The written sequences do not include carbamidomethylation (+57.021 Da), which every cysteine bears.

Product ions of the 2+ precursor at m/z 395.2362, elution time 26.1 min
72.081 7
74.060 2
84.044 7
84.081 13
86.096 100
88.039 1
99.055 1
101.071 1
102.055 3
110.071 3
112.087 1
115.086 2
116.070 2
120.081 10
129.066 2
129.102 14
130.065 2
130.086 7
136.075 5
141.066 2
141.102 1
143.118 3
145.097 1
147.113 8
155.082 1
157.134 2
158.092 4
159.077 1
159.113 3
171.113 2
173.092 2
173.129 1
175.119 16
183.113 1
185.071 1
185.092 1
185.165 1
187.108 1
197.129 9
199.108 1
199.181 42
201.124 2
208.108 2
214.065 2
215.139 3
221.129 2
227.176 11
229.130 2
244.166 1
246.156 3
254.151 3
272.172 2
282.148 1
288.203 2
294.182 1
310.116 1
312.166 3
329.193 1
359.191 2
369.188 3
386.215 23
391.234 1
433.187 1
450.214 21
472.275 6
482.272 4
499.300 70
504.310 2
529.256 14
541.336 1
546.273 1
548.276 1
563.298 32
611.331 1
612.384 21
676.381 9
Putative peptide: ILIGM(+15.99)AR
Confidence: 0.99
Calculated monoisotopic mass: 788.4578 Da; Error: +0.0 ppm; Bond coverage: 5 of 6; Source protein: Acetyltransferase tap2 (KIW84_033881, A0A9D5AYK9); Species: Pisum sativum; Residues the ladder does not order: G4-M5
What each peak is: 86.096: Imm-L/I | 112.087: Imm-R-NH3 | 143.118: IG-CO internal | 158.092: y1-NH3 | 171.113: IG internal | 175.119: y1 | 199.181: a2 | 227.176: b2 | 229.130: y2-NH3 | 246.156: y2 | 329.193: y3-CH4SO | 386.215: y4-CH4SO | 433.187: y4-NH3 | 450.214: y4 | 499.300: y5-CH4SO | 546.273: y5-NH3 | 563.298: y5 | 612.384: y6-CH4SO | 676.381: y6

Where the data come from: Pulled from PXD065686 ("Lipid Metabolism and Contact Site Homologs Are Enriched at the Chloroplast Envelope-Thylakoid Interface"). The sample is from Lathyrus oleraceus. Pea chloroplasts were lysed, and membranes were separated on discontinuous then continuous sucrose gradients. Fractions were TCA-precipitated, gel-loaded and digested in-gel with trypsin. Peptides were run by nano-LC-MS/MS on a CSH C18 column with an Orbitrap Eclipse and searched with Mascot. enzyme=trypsin. Instrument = Orbitrap Eclipse.